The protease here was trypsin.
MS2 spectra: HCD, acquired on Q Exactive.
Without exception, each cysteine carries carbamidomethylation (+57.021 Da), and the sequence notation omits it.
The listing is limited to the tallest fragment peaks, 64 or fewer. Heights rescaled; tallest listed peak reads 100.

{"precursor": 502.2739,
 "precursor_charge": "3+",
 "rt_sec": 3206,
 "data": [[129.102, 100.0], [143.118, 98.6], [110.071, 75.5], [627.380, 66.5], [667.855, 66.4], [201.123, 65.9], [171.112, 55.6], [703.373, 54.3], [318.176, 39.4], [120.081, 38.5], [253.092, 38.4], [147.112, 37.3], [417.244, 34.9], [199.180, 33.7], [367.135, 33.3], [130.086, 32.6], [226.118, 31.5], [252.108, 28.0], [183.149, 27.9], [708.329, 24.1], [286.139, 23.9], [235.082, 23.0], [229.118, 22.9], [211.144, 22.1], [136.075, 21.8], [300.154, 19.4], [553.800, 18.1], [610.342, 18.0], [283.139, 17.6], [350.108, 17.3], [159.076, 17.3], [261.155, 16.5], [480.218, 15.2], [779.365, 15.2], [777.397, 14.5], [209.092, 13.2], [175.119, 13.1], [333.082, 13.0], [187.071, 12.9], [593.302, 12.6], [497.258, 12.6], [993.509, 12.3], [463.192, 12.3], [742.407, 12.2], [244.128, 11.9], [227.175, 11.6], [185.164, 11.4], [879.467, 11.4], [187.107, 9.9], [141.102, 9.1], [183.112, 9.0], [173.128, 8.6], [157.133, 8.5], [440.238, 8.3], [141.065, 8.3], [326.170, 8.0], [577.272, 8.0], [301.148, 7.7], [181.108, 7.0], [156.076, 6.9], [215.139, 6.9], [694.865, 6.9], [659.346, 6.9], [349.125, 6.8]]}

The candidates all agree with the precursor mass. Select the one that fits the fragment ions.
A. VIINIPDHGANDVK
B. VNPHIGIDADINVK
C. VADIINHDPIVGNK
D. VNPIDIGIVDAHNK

Candidate C.

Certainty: 0.99
Assigned peaks: immonium H (110.07), y(1)-H2O (129.10), y(1)-NH3 (130.09), a(2) (143.12), y(1) (147.11), AD-CO internal (159.08), b(2) (171.11), PI-CO internal (183.15), AD internal (187.07), II-CO internal (199.18), DI-CO internal (201.12), PI internal (211.14), II internal (227.18), DI internal (229.12), y(2)-NH3 (244.13), NH internal (252.11), HD internal (253.09), y(2) (261.16), b(3) (286.14), ADI internal (300.15), y(3)-NH3 (301.15), y(3) (318.18), DPI internal (326.17), NHD internal (367.14), y(4) (417.24), y(8)++ (440.24), INHD internal (480.22), y(9)++ (497.26), y(10)++ (553.80), y(11)++ (610.34), y(6) (627.38), y(12)-NH3++ (659.35), y(12)++ (667.86), y(13)-NH3++ (694.87), y(13)++ (703.37), y(7) (742.41), y(8) (879.47), y(9) (993.51)